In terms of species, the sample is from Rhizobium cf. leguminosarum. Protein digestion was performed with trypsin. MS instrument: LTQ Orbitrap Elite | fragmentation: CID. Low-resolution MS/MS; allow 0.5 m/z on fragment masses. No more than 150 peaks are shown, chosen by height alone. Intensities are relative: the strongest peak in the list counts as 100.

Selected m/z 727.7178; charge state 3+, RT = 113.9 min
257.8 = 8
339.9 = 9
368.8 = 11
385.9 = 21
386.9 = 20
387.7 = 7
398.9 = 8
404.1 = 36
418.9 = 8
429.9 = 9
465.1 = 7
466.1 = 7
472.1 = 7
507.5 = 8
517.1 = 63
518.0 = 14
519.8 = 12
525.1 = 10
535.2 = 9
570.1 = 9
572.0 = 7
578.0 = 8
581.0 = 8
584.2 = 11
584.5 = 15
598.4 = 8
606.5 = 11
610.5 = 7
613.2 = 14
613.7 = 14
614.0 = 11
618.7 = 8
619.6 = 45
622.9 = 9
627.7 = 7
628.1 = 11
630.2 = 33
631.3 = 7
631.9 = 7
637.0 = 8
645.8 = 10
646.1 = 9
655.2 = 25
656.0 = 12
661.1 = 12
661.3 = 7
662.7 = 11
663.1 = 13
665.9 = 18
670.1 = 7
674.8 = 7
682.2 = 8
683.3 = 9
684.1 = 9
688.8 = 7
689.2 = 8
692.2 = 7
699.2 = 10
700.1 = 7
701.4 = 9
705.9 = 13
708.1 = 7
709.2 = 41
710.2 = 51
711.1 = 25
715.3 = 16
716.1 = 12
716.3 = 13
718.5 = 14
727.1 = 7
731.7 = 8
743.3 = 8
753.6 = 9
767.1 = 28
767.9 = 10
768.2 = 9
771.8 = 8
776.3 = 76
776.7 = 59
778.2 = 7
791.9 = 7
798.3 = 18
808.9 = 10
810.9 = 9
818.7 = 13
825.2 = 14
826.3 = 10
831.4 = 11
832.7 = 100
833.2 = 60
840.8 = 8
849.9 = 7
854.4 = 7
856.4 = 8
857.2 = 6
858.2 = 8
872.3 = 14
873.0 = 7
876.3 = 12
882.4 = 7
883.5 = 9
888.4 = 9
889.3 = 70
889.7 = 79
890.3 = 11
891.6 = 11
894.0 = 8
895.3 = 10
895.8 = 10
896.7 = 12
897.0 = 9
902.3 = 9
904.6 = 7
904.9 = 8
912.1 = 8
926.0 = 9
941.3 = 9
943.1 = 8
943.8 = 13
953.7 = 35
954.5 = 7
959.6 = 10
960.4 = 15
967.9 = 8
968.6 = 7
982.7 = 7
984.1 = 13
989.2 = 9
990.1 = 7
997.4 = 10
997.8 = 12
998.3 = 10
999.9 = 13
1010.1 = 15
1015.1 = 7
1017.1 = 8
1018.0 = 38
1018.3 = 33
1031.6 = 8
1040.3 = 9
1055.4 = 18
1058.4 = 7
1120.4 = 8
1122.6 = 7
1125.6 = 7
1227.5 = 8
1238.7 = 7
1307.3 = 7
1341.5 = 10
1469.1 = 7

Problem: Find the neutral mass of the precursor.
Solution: The calculation (m/z − 1.00728) × 3 returns 2180.132 Da.

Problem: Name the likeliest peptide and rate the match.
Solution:
#1 ELFHSDPVIEAAELLLQEK - 0.99

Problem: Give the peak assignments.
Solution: 404.1 is y3, 517.1 is y4, 518.0 is y4 iso1, 519.8 is b9²⁺, 584.2 is b10²⁺, 619.6 is b11²⁺, 630.2 is y5, 631.3 is y5 iso1, 655.2 is b12²⁺, 743.3 is y6, 776.3 is b14²⁺, 832.7 is b15²⁺, 854.4 is y7-H2O, 872.3 is y7, 889.7 is b16²⁺, 896.7 is y16²⁺, 953.7 is b17²⁺, 1018.0 is b18²⁺

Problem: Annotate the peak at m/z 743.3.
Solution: The ion observed at m/z 743.3 is y6. It represents the last 6 residues (LLLQEK), charge 1+.

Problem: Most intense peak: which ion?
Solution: The signal at m/z 832.7 corresponds to b15²⁺, namely the first 15 residues (ELFHSDPVIEAAELL), charge 2+.